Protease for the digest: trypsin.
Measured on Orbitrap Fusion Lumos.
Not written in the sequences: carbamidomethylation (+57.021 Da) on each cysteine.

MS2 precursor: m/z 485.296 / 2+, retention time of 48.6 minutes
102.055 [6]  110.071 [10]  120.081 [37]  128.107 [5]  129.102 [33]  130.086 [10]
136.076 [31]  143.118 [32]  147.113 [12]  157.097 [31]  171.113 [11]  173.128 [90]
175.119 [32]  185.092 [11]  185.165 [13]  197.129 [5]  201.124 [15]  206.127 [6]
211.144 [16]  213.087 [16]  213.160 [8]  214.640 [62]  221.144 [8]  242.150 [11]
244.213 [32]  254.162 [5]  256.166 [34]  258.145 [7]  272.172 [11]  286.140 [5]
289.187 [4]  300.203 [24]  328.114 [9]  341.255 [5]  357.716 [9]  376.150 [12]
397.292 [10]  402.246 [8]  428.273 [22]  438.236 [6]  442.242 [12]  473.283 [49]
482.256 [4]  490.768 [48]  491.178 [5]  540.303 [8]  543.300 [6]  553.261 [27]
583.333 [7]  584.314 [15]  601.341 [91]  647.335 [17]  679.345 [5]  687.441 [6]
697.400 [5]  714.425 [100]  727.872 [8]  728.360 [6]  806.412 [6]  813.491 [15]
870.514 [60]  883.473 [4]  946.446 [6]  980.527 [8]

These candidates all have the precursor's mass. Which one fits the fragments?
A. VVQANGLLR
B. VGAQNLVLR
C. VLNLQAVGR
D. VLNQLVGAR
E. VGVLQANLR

E: VGVLQANLR.

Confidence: 99%
Peak annotations: {"129.102": "a2", "157.097": "b2", "175.119": "y1", "256.166": "b3", "357.716": "y6 2+", "402.246": "y3", "473.283": "y4", "584.314": "y5-NH3", "601.341": "y5", "697.400": "y6-NH3", "714.425": "y6", "813.491": "y7", "870.514": "y8"}